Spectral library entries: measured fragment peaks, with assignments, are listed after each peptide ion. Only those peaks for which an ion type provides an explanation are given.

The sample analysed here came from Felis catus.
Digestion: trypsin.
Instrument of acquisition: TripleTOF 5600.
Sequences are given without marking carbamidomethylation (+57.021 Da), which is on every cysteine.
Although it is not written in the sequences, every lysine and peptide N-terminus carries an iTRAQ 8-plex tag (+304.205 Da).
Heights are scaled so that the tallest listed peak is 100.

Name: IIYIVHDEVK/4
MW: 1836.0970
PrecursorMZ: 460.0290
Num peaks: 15
110.073 75 imm H
136.077 74 imm Y
350.219 11 int(IVH)
390.303 23 a1
418.298 100 b1
436.248 68 y8+++
451.322 24 y1
466.270 18 y5++
513.287 11 int(YIVH)
531.376 29 b2
550.386 21 y2
661.413 10 y3-H2O
679.440 11 y3
794.466 34 y4
931.530 13 y5
How sure: very high, 98%

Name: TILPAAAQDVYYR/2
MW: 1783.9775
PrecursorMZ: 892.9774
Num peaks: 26
175.117 4 y1
240.133 2 int(PAA)
311.171 2 int(PAAA)
321.157 2 y2-NH3
338.177 2 y2
406.259 18 b1
491.347 5 a2
501.245 3 y3
501.329 9 b2-H2O
519.342 20 b2
554.252 4 int(PAAAQD)
600.306 14 y4
604.430 6 a3
614.414 3 b3-H2O
632.429 23 b3
715.332 2 y5
800.519 2 b5
871.552 2 b6
883.997 6 parent-H2O++
985.479 2 y8
1056.507 3 y9
1153.567 100 y10
1185.657 3 b9
1266.651 25 y11
1284.722 2 b10
1379.743 14 y12
How sure: very high, 99%

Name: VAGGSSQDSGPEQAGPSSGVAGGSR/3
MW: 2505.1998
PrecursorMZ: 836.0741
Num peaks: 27
155.083 17 int(GP)
157.096 10 int(GV)
175.122 9 y1
404.278 83 b1
412.183 11 int(GPEQ)
430.199 12 y5-NH3
447.235 31 y5
475.313 40 b2
532.343 15 b3
546.306 14 y6
589.369 17 b4
658.377 9 b5-H2O
676.385 14 b5
690.342 24 y8
763.426 19 b6
777.370 15 y9
874.433 57 y10
874.455 36 b7-NH3
891.500 14 b7
931.453 100 y11
1002.505 88 y12
1006.509 45 b8
1093.539 21 b9
1130.562 15 y13
1132.557 12 b10-H2O
1133.532 14 b10-NH3
1339.605 10 y15-NH3
How sure: very high, 99%

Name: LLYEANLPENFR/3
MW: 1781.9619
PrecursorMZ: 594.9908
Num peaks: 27
136.076 54 imm Y
158.091 7 y1-NH3
175.117 18 y1
199.107 12 int(PE-CO)
227.101 14 int(PE)
293.110 12 int(YE)
305.211 15 tag ion
341.144 14 int(PEN)
390.307 7 a1
418.295 100 b1
419.206 11 y3-NH3
436.227 21 y3
488.214 8 int(PENF)
503.392 7 a2
531.386 48 b2
565.280 8 y4
645.308 11 y5-NH3
662.328 7 y5
666.454 6 a3
694.436 25 b3
775.420 9 y6
795.483 6 a4
823.497 15 b4
889.439 13 y7
943.448 7 y8-NH3
960.480 8 y8
1008.550 9 b6
How sure: very high, 99%